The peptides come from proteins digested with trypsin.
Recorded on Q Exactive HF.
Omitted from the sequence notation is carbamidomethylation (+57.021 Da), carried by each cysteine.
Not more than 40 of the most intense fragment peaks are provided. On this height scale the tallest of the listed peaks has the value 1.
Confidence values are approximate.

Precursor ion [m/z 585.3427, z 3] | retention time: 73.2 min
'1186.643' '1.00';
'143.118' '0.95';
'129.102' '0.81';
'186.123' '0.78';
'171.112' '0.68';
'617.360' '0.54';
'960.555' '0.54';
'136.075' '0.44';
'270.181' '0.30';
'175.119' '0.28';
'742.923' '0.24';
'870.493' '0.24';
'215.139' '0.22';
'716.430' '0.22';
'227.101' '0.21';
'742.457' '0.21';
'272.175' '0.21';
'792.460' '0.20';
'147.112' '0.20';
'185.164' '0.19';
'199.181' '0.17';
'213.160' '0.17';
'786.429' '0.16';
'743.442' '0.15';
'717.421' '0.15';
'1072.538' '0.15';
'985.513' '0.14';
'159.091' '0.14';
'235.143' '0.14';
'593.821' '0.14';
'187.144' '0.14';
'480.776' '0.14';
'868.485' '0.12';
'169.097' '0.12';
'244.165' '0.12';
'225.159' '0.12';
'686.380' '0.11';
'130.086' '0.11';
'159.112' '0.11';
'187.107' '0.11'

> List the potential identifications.
AVVLGKPEPFVSELIR (prob. 99%)

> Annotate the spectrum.
1186.643 y10
143.118 a2
186.123 internal-GK
171.112 b2
617.360 y5
960.555 y8
270.181 b3
175.119 y1
742.923 y13 2+
716.430 y6
227.101 internal-PE
792.460 y14 2+
185.164 internal-VL-CO
213.160 internal-VL
593.821 y10 2+
480.776 y8 2+
169.097 internal-VS-H2O
686.380 y12 2+
159.112 internal-VS-CO
187.107 internal-VS

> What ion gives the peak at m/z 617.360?
What appears at m/z 617.360 is y5, namely the last 5 residues (SELIR), charge 1+.

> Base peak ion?
The peak at m/z 1186.643 is assigned to y10, which represents the last 10 residues (PEPFVSELIR), charge 1+.